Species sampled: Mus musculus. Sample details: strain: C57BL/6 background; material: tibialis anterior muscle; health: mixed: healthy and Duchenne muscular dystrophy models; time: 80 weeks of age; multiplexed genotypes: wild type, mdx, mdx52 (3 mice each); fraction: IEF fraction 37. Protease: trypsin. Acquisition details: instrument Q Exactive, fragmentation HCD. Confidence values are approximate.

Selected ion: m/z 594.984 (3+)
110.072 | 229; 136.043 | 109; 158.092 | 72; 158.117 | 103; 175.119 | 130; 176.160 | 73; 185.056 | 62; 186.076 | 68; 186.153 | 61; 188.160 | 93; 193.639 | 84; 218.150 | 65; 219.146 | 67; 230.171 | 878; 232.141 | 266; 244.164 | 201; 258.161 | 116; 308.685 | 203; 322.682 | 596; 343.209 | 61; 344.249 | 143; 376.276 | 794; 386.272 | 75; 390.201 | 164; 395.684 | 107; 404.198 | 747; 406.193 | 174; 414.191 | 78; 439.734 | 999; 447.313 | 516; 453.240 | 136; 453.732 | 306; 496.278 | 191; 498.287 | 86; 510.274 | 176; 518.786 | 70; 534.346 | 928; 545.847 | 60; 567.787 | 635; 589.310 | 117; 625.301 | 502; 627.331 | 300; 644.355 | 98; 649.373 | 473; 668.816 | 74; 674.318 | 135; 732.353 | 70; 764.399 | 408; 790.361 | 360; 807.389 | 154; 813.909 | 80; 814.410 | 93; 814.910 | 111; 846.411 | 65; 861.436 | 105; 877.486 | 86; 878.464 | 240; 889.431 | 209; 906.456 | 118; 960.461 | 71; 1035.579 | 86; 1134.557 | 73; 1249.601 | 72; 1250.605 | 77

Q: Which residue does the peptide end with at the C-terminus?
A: Lysine [K].

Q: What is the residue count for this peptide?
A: Its length is 11 residues.

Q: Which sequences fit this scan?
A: [TMT6plex]-REEM[Dioxidation]VLDDSAK[TMT6plex]
Conf.: 0.90

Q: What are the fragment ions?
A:
| m/z | ion |
|---|---|
| 193.639 | b1 2+ |
| 230.171 | cleaved tag |
| 258.161 | b2 2+ |
| 322.682 | b3 2+ |
| 376.276 | y1 |
| 386.272 | b1 |
| 395.684 | b4-NH3 2+ |
| 404.198 | b4 2+ |
| 447.313 | y2 |
| 453.732 | b5 2+ |
| 498.287 | b2-NH3 |
| 510.274 | b6 2+ |
| 534.346 | y3 |
| 567.787 | b7 2+ |
| 589.310 | precursor-NH3 3+ |
| 625.301 | b8 2+ |
| 627.331 | b3-NH3 |
| 644.355 | b3 |
| 649.373 | y4 |
| 668.816 | b9 2+ |
| 764.399 | y5 |
| 790.361 | b4-NH3 |
| 807.389 | b4 |
| 877.486 | y6 |
| 878.464 | a5 |
| 889.431 | b5-NH3 |
| 906.456 | b5 |
| 1249.601 | b8 |
| 1250.605 | y9-H2O |

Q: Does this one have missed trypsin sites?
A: Yes, 1; the enzyme did not cut after R1.

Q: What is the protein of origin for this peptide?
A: Sarcoplasmic/endoplasmic reticulum calcium ATPase 1 (Atp2a1, Q8R429), residues 573 to 583.